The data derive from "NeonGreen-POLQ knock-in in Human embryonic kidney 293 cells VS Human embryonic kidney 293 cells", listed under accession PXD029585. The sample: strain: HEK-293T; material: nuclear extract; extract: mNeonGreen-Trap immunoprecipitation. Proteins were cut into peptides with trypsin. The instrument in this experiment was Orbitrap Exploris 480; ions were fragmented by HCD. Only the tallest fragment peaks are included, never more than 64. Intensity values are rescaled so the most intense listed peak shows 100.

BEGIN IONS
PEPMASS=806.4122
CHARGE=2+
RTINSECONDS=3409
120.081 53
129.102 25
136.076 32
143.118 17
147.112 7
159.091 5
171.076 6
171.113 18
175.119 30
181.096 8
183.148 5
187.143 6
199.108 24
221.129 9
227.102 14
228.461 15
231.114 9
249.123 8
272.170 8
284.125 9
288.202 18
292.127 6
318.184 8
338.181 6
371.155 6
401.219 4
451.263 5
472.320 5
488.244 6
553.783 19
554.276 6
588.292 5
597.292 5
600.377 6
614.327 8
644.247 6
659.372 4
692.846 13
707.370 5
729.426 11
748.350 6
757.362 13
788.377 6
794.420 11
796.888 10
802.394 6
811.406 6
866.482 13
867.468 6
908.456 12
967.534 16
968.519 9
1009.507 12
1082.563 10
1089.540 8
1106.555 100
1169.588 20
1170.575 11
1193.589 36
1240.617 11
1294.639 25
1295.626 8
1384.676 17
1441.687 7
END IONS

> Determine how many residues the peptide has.
Its length is 14 residues.

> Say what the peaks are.
| m/z | ion |
|---|---|
| 175.119 | y1 |
| 338.181 | y2 |
| 451.263 | y3 |
| 794.420 | y6 |
| 908.456 | y7 |
| 1009.507 | y8 |
| 1106.555 | y9 |
| 553.783 | y9++ |
| 1193.589 | y10 |
| 597.292 | y10++ |
| 1294.639 | y11 |
| 1441.687 | y12 |
| 171.113 | b2 |
| 318.184 | b3 |
| 1089.540 | y9-NH3 |
| 588.292 | y10-H2O++ |
| 401.219 | b4-H2O |
| 488.244 | b5-H2O |
| 143.118 | a2 |
| 181.096 | int. PT-H2O |
| 199.108 | int. PT |
| 221.129 | int. FT-CO |
| 231.114 | int. FT-H2O |
| 249.123 | int. FT |
| 120.081 | F immonium |
| 136.076 | Y immonium |

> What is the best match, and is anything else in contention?
GIFTSPTNSQQLYR (0.99)

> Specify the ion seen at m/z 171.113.
m/z 171.113 is assigned as b2, that is, the first 2 residues (GI), charge 1+.